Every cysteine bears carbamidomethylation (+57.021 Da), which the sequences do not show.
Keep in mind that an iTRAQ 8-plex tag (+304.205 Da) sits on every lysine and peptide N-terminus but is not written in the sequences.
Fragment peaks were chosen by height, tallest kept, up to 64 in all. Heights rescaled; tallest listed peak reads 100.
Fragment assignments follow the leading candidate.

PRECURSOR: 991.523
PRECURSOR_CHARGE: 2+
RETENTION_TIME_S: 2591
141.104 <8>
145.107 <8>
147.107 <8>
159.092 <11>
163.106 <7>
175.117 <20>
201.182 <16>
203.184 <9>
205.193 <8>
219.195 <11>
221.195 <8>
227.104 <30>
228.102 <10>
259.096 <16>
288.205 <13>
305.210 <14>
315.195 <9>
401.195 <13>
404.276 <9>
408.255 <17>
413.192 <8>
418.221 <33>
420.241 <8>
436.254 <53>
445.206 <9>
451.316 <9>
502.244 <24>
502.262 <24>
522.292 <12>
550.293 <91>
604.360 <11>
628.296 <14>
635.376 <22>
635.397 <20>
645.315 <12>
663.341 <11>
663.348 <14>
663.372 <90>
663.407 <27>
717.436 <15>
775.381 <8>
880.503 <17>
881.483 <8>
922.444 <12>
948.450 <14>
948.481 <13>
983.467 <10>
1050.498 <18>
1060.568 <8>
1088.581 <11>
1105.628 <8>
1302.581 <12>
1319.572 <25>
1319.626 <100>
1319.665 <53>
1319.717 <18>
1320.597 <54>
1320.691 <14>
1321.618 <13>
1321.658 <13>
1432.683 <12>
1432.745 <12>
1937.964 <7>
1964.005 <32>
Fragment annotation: y1 = 175.12, y3 = 418.22, y7 = 922.44, y8 = 1050.50, y11 = 1319.63, b1 = 436.25, b2 = 550.29, b3 = 663.37, b7 = 1060.57, y3-17 = 401.20, y11-17 = 1302.58, a1 = 408.26, a2 = 522.29, a3 = 635.38, imm W = 159.09, intact tag = 305.21
Putative peptide: MNIPATQFGNWGWR
Estimated confidence: 99%
Other contenders: none in contention
Calculated monoisotopic mass: 1980.9935 Da
Explained intensity: 42%
Bonds covered: 7 of 13
Order not shown by the fragments: P4-T6, F8-W11, G12-W13

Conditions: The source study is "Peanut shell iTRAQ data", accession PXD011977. Sampled organism(s): Arachis hypogaea. The digesting enzyme was trypsin. Acquired on TripleTOF 5600.